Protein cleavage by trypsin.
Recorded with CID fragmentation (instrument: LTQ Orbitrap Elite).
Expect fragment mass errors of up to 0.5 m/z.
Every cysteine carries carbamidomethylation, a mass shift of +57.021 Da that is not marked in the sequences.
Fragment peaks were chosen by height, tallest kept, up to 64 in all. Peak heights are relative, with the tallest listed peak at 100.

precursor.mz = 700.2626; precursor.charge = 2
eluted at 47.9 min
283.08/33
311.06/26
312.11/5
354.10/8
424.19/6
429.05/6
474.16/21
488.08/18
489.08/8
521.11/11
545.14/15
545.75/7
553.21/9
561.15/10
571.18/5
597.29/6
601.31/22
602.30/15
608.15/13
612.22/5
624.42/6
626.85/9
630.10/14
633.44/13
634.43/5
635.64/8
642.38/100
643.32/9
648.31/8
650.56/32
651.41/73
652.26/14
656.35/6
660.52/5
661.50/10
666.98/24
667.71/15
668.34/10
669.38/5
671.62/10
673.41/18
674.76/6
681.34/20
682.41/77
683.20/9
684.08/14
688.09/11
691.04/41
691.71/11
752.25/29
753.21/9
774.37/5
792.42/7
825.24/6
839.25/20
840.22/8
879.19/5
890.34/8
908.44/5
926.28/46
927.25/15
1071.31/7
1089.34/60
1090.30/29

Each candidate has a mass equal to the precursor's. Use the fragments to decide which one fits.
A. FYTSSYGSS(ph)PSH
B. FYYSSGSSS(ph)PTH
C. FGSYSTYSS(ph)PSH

Which one? B, FYYSSGSSS(ph)PTH.

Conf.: 95%
Peak annotations: a2 = 283.08 | b2 = 311.06 | y3 = 354.10 | b3 = 474.16 | y4 = 521.11 | y10^2 = 545.14 | b4 = 561.15 | y6-98 = 597.29 | y5 = 608.15 | y11^2 = 626.85 | b5 = 648.31 | precursor-98^2 = 651.41 | precursor-18^2 = 691.04 | y7 = 752.25 | y7 iso1 = 753.21 | b7-18 = 774.37 | b7 = 792.42 | y8 = 839.25 | y8 iso1 = 840.22 | b8 = 879.19 | y9 = 926.28 | y9 iso1 = 927.25 | y10-18 = 1071.31 | y10 = 1089.34 | y10 iso1 = 1090.30